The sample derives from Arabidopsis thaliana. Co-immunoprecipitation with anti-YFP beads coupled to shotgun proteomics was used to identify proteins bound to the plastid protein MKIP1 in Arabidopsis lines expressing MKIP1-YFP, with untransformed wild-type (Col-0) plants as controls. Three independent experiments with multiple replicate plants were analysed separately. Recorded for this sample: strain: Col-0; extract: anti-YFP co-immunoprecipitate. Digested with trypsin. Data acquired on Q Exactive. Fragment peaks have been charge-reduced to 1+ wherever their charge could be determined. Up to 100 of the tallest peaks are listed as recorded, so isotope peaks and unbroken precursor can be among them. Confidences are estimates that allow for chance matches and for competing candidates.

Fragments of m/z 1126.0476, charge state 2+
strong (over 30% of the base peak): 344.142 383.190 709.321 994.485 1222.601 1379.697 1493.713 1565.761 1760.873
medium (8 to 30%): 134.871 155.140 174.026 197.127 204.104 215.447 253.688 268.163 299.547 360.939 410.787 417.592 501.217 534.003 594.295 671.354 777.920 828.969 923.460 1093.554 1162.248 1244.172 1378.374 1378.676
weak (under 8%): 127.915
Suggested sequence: LDDFPVADGVEVATIDSFQGR, high
Calculated monoisotopic mass: 2250.0804 Da; Precursor error: +0.1 ppm; Share of listed intensity explained: 65%; Bonds covered: 10 of 20; Measured neutral mass: 2250.081 Da
Ions assigned: 197.127 -> int(PV), 268.163 -> int(PVA), 344.142 -> b3, 383.190 -> int(PVAD), 594.295 -> y5, 709.321 -> y6, 923.460 -> y8, 994.485 -> y9, 1093.554 -> y10, 1222.601 -> y11, 1378.676 -> y13, 1493.713 -> y14, 1760.873 -> y17